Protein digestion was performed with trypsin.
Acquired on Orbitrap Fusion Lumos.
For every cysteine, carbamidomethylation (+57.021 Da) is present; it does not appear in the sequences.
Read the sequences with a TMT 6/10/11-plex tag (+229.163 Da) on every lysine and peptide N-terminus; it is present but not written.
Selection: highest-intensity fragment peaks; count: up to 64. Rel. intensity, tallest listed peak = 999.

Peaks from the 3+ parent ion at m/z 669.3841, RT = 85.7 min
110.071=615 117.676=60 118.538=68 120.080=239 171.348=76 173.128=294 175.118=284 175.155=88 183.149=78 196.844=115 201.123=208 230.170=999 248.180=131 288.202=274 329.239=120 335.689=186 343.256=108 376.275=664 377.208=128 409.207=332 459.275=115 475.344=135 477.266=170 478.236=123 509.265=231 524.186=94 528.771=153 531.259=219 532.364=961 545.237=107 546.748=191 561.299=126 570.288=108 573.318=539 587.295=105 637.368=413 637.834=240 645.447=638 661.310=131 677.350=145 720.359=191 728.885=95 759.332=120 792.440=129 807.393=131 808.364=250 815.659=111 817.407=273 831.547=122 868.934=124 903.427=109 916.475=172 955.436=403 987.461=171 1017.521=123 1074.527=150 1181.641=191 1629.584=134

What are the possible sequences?
TQNPM[Oxidation]VTGTSVLGVK
Reliability: 99%
Alternatives: -

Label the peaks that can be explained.
230.170 -> tag ion, 376.275 -> y1, 459.275 -> b2, 475.344 -> y2, 532.364 -> y3, 573.318 -> b3, 645.447 -> y4, 817.407 -> b5, 831.547 -> y6, 916.475 -> b6, 1017.521 -> b7

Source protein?
Proteasome subunit beta (PSMB4, A0ABI7Z798), residues 46 to 60.

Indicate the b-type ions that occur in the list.
b2, b3, b5, b6 and b7.